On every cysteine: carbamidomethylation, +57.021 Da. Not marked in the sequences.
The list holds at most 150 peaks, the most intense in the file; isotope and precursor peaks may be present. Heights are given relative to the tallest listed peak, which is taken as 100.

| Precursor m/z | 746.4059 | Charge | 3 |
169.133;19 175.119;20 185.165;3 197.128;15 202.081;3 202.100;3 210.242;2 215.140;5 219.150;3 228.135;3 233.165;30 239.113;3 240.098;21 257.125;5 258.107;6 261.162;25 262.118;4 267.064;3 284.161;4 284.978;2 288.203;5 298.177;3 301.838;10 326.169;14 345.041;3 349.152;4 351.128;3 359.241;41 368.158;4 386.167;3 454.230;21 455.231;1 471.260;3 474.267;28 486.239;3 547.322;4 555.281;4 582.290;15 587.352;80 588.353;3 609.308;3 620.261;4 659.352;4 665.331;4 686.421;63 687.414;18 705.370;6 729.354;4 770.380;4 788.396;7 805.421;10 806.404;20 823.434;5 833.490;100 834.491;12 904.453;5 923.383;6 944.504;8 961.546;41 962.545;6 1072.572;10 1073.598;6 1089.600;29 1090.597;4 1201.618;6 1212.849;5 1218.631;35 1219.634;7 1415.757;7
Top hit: LFFNSLTPVEQQFVIN[Deamidated]AIR - almost certain, 99%
PTMs: deamidation on N16 | Theoretical neutral mass: 2236.1892 Da | Mass error: +3.0 ppm | Explained intensity: 80% | Cleavages seen: 12 of 18 | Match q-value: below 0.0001 | From protein: Catalase (SMACR_06468, A0A8S8ZN54) | Observed mass: 2236.196 Da | Stretches of unproven order: L1-F2, F3-S5, L6-T7, P8-E10
Assignments:
169.13: int. PV-28
175.12: y1
197.13: int. PV
202.08: int. NS
215.14: int. LT
233.17: a2
240.10: int. EQ-18
257.13: int. QQ
258.11: int. EQ
261.16: b2
262.12: int. FN
288.20: y2
298.18: int. TPV
326.17: int. PVE
349.15: int. FNS
359.24: y3
368.16: int. EQQ-18
386.17: int. EQQ
454.23: int. PVEQ
455.23: int. PVEQ 13C
474.27: y4
582.29: int. PVEQQ
587.35: y5
588.35: y5 13C
609.31: b5
686.42: y6
705.37: b6-17
729.35: int. PVEQQF
805.42: b7-18
806.40: b7-17
823.43: b7
833.49: y7
834.49: y7 13C
961.55: y8
962.55: y8 13C
1072.57: y9-17
1089.60: y9
1090.60: y9 13C
1201.62: y10-17

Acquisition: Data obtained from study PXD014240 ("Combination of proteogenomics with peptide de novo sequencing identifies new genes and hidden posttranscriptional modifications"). The sample comes from Sordaria macrospora. Sample conditions: strain: R19027 (wild type); genotype: wild type; genome: PRJNA391581; material: mycelium; time: 7 days; medium: BMM liquid medium; method: trypsin digestion, pH 8. The enzyme used for digestion was trypsin.